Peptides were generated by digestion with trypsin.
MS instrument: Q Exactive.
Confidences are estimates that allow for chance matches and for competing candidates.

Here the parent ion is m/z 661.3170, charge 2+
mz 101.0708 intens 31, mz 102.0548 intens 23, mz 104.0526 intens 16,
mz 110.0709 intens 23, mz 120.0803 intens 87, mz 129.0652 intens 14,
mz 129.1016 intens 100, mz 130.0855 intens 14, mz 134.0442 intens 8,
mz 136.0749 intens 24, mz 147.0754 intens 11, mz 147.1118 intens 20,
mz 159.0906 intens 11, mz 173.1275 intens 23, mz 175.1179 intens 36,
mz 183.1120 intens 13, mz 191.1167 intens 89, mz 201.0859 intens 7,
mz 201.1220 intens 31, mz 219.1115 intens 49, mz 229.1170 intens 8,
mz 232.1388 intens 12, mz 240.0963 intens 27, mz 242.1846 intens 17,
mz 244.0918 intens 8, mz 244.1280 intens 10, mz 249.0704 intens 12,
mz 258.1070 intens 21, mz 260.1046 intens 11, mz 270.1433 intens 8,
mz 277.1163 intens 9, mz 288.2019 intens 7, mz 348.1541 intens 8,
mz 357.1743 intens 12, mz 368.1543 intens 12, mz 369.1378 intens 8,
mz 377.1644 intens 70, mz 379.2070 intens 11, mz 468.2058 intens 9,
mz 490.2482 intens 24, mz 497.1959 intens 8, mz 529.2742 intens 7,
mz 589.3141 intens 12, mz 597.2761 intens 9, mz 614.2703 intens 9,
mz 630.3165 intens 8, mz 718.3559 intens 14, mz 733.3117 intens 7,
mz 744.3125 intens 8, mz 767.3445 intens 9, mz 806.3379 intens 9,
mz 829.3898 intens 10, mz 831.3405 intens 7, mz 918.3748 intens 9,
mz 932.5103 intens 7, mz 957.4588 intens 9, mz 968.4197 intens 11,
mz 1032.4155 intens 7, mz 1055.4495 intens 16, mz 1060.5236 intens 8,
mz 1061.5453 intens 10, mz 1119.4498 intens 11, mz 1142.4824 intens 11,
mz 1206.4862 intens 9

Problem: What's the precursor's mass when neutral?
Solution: Mass (neutral) 1320.619 Da, computed as (m/z − 1.00728) × 2.

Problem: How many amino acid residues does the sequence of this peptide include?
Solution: Length: 11 residues.

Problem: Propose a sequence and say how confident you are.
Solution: AFEQQEVIKDD, probability 99%

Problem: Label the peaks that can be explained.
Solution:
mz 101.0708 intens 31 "Q immonium", mz 102.0548 intens 23 "E immonium", mz 104.0526 intens 16 "unknown",
mz 110.0709 intens 23 "unknown", mz 120.0803 intens 87 "F immonium", mz 129.0652 intens 14 "unknown",
mz 129.1016 intens 100 "unknown", mz 130.0855 intens 14 "unknown", mz 134.0442 intens 8 "y(1)",
mz 136.0749 intens 24 "unknown", mz 147.0754 intens 11 "unknown", mz 147.1118 intens 20 "unknown",
mz 159.0906 intens 11 "unknown", mz 173.1275 intens 23 "unknown", mz 175.1179 intens 36 "unknown",
mz 183.1120 intens 13 "unknown", mz 191.1167 intens 89 "a(2)", mz 201.0859 intens 7 "unknown",
mz 201.1220 intens 31 "unknown", mz 219.1115 intens 49 "b(2)", mz 229.1170 intens 8 "unknown",
mz 232.1388 intens 12 "unknown", mz 240.0963 intens 27 "unknown", mz 242.1846 intens 17 "unknown",
mz 244.0918 intens 8 "unknown", mz 244.1280 intens 10 "unknown", mz 249.0704 intens 12 "y(2)",
mz 258.1070 intens 21 "unknown", mz 260.1046 intens 11 "unknown", mz 270.1433 intens 8 "unknown",
mz 277.1163 intens 9 "unknown", mz 288.2019 intens 7 "unknown", mz 348.1541 intens 8 "b(3)",
mz 357.1743 intens 12 "int(QEV)", mz 368.1543 intens 12 "unknown", mz 369.1378 intens 8 "unknown",
mz 377.1644 intens 70 "y(3)", mz 379.2070 intens 11 "unknown", mz 468.2058 intens 9 "unknown",
mz 490.2482 intens 24 "y(4)", mz 497.1959 intens 8 "unknown", mz 529.2742 intens 7 "unknown",
mz 589.3141 intens 12 "y(5)", mz 597.2761 intens 9 "unknown", mz 614.2703 intens 9 "unknown",
mz 630.3165 intens 8 "unknown", mz 718.3559 intens 14 "y(6)", mz 733.3117 intens 7 "b(6)",
mz 744.3125 intens 8 "unknown", mz 767.3445 intens 9 "unknown", mz 806.3379 intens 9 "unknown",
mz 829.3898 intens 10 "y(7)-NH3", mz 831.3405 intens 7 "unknown", mz 918.3748 intens 9 "unknown",
mz 932.5103 intens 7 "unknown", mz 957.4588 intens 9 "unknown", mz 968.4197 intens 11 "unknown",
mz 1032.4155 intens 7 "unknown", mz 1055.4495 intens 16 "unknown", mz 1060.5236 intens 8 "unknown",
mz 1061.5453 intens 10 "unknown", mz 1119.4498 intens 11 "unknown", mz 1142.4824 intens 11 "unknown",
mz 1206.4862 intens 9 "unknown"

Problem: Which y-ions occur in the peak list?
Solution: y1, y2, y3, y4, y5 and y6.